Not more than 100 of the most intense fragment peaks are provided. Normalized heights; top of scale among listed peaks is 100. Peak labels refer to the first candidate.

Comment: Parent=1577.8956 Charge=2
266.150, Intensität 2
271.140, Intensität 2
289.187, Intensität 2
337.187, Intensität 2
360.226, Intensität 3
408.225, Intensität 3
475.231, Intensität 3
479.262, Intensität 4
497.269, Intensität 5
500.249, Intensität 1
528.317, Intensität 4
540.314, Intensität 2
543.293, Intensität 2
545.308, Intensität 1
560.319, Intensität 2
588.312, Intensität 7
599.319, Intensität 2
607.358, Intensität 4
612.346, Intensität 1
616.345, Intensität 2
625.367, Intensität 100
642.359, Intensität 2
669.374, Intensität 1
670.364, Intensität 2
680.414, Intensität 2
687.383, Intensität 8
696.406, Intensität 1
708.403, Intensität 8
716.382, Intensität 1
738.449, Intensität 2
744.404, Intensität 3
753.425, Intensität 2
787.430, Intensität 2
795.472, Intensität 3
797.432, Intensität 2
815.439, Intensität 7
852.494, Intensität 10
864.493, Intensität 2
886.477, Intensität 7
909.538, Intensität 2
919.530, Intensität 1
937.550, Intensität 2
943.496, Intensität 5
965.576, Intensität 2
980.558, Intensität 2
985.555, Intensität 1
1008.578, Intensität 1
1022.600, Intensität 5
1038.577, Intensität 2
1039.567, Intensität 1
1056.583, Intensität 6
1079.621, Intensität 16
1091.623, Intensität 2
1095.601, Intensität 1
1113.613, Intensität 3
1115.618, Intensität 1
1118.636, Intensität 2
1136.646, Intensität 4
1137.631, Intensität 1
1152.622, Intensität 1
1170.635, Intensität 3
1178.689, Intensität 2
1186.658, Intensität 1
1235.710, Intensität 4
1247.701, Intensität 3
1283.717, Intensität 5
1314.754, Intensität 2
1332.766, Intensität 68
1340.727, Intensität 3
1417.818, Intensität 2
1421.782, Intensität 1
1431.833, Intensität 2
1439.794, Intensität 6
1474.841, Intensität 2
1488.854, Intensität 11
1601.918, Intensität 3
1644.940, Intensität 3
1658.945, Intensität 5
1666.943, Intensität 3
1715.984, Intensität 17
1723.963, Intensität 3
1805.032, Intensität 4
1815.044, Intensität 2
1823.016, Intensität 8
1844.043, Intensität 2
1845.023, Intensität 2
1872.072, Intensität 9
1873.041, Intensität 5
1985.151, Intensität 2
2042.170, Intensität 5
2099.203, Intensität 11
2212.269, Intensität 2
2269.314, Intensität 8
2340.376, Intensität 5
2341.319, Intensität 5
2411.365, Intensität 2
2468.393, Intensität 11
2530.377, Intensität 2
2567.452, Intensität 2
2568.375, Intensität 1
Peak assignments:
ion	m/z
y7	625.367
y16	1332.766
y21	1715.984
y13	1079.621
y26	2099.203
y31	2468.393
y18	1488.854
y10	852.494
y23	1872.072
b7	687.383
y28	2269.314
b22	1823.016
b9	815.439
b6	588.312
b10	886.477
b12	1056.583
b17	1439.794
y12	1022.600
y25	2042.170
b11	943.496
y29	2340.376
y20	1658.945
b15	1283.717
y6	528.317
int PPAAAA	479.262
b22-H2O	1805.032
y15	1235.710
b8	744.404
b13	1113.613
y9	795.472
y4	360.226
b14	1170.635
b16	1340.727
b20	1666.943
int PPAAA	408.225
b5	475.231
b21	1723.963
y19	1601.918
y22	1815.044
y3	289.187
y30	2411.365
y8	738.449
int PPAA	337.187
y17	1431.833
b12-H2O	1038.577
b9-H2O	797.432
b3	271.140
y27	2212.269
y11	965.576
a6	560.319
b31	2530.377
y32	2567.452
y14	1178.689
b7-NH3	670.364
y24	1985.151
int PPA	266.150
b17-H2O	1421.782
b7-H2O	669.374
b12-NH3	1039.567
b14-H2O	1152.622
b13-H2O	1095.601
Assignment: AAQFGLVGAAGLGGLGVGGLGVPGVGGLGGIPPAAAAK
Match probability: 99%
PTMs: none | Backbone bonds with an ion: 31 of 37 | Source protein: Elastin (ELN, P15502) | Location: 698-735 | Measured neutral mass: 3153.777 Da

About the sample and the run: The sample is from Homo sapiens. Sample conditions: material: lung tissue; clinical group: lung adenocarcinoma tumor; method: nanoLC-MS/MS, Q Exactive Plus, data-dependent, label-free. The peptides come from proteins digested with trypsin. Note that fragmentation was by HCD.